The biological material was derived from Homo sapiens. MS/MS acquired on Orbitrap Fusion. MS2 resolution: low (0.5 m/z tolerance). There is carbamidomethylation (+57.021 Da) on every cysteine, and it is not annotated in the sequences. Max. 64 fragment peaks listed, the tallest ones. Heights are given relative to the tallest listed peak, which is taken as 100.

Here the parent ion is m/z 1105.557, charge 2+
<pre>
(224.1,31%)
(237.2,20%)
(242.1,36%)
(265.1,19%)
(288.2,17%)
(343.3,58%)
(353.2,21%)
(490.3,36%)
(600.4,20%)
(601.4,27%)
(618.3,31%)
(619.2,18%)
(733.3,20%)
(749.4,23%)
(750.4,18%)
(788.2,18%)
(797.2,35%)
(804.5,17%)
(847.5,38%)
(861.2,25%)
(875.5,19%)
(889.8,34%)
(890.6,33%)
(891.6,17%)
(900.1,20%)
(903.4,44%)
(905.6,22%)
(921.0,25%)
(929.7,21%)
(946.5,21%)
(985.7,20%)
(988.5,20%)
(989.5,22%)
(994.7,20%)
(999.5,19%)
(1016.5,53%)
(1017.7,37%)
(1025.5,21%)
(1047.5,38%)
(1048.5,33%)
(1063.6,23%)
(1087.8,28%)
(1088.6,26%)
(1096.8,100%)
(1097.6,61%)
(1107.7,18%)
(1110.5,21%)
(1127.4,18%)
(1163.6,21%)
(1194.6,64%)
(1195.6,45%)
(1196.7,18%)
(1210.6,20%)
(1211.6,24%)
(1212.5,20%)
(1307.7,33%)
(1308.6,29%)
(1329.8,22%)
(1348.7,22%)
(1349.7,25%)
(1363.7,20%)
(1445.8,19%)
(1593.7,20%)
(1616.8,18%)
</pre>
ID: SK(+8)EIENGHIFTVNDQFTSK(+8)
Conf.: very high, 99%
Next best: nothing close
Calculated mass: 2209.0986 Da
Bond coverage: 12 of 18
From protein: Cullin-3 (CUL3, Q13618)
Observed mass: 2209.099 Da
Order taken from the database: S1-K2, I4-H8, S18-K19
Peak identities:
- 224.1: b2+
- 242.1: y2+
- 343.3: y3+
- 353.2: b3+
- 490.3: y4+
- 600.4: y5-H2O+
- 601.4: y5-NH3+
- 618.3: y5+
- 733.3: y6+
- 749.4: b7-NH3+
- 847.5: y7+
- 875.5: a8+
- 903.4: b8+
- 929.7: y16++
- 946.5: y8+
- 988.5: a9+
- 999.5: b9-NH3+
- 1016.5: b9+
- 1017.7: b9+ isotope
- 1047.5: y9+
- 1096.8: parent-H2O++
- 1163.6: b10+
- 1194.6: y10+
- 1195.6: y10+ isotope
- 1307.7: y11+
- 1308.6: y11+ isotope
- 1363.7: b12+